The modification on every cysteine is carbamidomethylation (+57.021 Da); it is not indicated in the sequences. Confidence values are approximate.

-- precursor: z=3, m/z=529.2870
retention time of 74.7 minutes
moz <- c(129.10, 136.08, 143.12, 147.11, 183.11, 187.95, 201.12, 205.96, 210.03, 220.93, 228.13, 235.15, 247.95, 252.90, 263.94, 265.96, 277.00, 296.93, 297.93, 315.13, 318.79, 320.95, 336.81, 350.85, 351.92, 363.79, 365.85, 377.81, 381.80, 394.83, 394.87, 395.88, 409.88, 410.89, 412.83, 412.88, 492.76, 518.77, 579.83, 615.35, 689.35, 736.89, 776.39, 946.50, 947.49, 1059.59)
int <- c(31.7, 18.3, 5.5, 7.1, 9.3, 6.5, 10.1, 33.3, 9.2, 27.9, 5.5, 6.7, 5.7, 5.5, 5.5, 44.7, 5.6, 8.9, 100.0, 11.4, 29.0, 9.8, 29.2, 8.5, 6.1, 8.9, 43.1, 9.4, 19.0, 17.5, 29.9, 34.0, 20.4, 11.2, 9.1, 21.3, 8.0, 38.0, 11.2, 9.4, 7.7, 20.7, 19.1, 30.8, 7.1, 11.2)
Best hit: INEAVLGLSKEEQR (probable)
Molecular formula: C67H116N20O24
Calculated monoisotopic mass: 1584.8471 Da
Error: -5.0 ppm
Share of listed intensity explained: 14%
Cleavages seen: 8 of 13
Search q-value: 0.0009
Observed mass: 1584.839 Da
Peak assignments:
| m/z | ion |
|---|---|
| 689.35 | y5 |
| 776.39 | y6 |
| 946.50 | y8 |
| 1059.59 | y9 |
| 579.83 | y10²⁺ |
| 615.35 | y11²⁺ |
| 736.89 | y13²⁺ |
| 228.13 | b2 |

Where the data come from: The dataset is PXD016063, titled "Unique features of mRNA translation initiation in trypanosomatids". The study covers Leishmania tarentolae and Trypanosoma cruzi strain CL Brener. Proteins were subjected to digestion with trypsin. Which instrument? Q Exactive.